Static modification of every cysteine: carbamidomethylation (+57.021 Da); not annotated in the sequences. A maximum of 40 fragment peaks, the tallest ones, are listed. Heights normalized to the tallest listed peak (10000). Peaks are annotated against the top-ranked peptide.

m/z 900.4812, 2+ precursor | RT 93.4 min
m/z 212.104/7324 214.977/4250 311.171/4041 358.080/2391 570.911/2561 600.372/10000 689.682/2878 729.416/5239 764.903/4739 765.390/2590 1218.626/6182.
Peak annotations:
mz,ion
600.372,y5
729.416,y6 +E
1218.626,y10
764.903,y13++ +PNV
212.104,internal PN
311.171,internal PNV
Possible peptides:
* ISAPNVDFNLEGPK[Lactyl]VK	long shot
* ISAPNVDFNLEGPKVK[Lactyl]	long shot
Precursor neutral mass: 1798.948 Da

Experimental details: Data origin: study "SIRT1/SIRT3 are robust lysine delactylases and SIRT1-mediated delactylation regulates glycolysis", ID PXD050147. Organism: Homo sapiens. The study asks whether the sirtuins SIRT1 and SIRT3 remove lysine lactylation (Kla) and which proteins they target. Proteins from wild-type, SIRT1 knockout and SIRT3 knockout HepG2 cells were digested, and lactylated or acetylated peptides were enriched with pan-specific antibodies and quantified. Experimental condition: strain: HepG2; material: cells; health: hepatoblastoma; genotype: wild type; extract: lysine lactylation peptide enrichment (pan anti-Kla). Protein cleavage by trypsin. Setup: Q Exactive HF, HCD.